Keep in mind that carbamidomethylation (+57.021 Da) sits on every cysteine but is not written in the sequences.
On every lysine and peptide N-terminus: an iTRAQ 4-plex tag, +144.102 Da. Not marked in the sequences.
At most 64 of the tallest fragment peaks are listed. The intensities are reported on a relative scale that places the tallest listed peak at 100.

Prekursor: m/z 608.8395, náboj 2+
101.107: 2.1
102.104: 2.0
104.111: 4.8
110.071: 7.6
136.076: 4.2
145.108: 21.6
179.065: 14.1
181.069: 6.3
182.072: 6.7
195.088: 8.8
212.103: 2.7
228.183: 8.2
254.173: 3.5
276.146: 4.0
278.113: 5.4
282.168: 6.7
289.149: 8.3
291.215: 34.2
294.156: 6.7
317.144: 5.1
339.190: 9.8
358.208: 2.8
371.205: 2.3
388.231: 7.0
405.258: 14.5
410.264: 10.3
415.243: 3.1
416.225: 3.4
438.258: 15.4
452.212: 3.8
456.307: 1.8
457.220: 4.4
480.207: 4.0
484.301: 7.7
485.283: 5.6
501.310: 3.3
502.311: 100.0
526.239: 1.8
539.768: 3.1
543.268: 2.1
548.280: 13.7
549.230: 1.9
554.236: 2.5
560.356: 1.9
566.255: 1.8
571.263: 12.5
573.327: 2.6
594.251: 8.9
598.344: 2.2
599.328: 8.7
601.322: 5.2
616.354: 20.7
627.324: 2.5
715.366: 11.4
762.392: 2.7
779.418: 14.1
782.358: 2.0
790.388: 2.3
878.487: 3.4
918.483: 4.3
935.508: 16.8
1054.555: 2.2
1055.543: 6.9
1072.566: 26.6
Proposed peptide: HGVYNPNK
Certainty: near certain, 99%
Monoisotopic mass: 1215.6604 Da
Precursor neutral mass: 1215.664 Da
Order not fixed by the main ion series: none
What each peak is: 502.311 (y3), 291.215 (y1), 145.108 (whole tag), 616.354 (y4), 935.508 (y7), 438.258 (b3), 405.258 (y2), 779.418 (y5), 715.366 (b5), 410.264 (a3), 339.190 (b2), 599.328 (y4-NH3), 484.301 (y3-H2O), 110.071 (H immonium), 388.231 (y2-NH3), 282.168 (b1), 485.283 (y3-NH3), 278.113 (YN internal), 601.322 (b4), 918.483 (y7-NH3), 136.076 (Y immonium), 254.173 (a1), 878.487 (y6), 762.392 (y5-NH3), 212.103 (NP internal), 573.327 (a4), 598.344 (y4-H2O)

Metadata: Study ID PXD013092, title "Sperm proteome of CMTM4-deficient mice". The analysed material came from Mus musculus. Conditions of this sample: material: sperm; itraq mix: Cmtm4 knockout and wild type. The proteins had been digested by trypsin. Instrument of acquisition: Q Exactive.